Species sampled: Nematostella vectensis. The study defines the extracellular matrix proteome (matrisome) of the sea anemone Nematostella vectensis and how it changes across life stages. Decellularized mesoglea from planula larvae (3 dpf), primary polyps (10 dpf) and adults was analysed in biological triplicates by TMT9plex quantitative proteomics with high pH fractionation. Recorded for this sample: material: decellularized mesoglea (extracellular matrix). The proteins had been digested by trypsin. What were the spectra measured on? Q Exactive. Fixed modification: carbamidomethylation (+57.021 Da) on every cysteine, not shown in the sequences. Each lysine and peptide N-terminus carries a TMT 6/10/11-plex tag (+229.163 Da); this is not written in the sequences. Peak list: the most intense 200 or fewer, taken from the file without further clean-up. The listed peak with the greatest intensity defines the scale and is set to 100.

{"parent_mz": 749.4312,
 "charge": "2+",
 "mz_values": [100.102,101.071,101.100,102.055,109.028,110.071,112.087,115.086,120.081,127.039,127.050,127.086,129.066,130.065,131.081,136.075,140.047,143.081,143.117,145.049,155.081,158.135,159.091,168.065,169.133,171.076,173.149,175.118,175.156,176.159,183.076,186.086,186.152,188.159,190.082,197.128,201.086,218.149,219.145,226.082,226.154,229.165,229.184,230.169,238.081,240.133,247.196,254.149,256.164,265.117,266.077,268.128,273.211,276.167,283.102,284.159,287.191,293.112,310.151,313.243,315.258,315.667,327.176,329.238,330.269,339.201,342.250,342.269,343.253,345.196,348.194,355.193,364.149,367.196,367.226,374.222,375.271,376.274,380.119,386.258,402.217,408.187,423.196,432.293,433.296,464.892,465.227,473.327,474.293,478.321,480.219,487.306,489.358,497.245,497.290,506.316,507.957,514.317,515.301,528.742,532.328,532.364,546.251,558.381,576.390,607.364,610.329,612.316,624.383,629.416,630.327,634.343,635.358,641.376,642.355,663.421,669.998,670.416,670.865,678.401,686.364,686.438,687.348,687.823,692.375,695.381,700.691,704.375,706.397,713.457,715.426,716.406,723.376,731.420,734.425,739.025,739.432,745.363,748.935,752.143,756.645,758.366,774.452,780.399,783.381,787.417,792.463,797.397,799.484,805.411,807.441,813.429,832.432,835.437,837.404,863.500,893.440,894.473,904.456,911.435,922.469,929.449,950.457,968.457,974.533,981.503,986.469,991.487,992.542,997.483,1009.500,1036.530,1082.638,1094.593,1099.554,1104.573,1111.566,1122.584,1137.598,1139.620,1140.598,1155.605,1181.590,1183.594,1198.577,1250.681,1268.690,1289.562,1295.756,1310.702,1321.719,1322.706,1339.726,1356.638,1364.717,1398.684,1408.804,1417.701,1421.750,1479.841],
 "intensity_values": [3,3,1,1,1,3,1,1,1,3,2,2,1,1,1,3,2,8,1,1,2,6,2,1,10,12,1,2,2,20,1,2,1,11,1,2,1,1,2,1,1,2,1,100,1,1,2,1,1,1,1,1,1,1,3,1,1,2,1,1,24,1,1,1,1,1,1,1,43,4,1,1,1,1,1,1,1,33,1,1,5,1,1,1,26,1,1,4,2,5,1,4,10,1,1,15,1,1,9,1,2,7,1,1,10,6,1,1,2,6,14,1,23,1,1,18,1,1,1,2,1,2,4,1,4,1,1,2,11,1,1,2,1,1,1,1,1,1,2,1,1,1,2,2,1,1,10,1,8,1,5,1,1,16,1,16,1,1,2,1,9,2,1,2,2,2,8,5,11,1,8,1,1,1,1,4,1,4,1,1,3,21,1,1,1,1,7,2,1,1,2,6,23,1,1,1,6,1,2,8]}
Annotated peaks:
  230.169 tag ion
  343.253 b1
  376.274 y1
  315.258 a1
  635.358 b3
  1155.605 y8
  663.421 y4
  863.500 y6
  835.437 b5
  506.316 b2
  706.397 b4
  992.542 y7
  489.358 y2
  576.390 y3
  792.463 y5
  922.469 b6
  1009.500 b7
  607.364 a3
  991.487 b7-18
  807.441 a5
  478.321 a2
  1122.584 b8
  1104.573 b8-18
  136.075 Imm-Y
  293.112 internal-YE
  678.401 a4
  974.533 y7-18
  774.452 y5-18
  904.456 b6-18
  981.503 a7
  1094.593 a8
  894.473 a6
  364.149 internal-YEA
  1137.598 y8-18
  265.117 internal-YE-28
  558.381 y3-18
  201.086 internal-EA
  102.055 Imm-E
  183.076 internal-EA-18
Rank 1: LYEAESSLK
Match confidence: 99%
Theoretical neutral mass: 1496.8492 Da; Bond coverage: 8 of 8; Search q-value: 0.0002; Precursor neutral mass: 1496.848 Da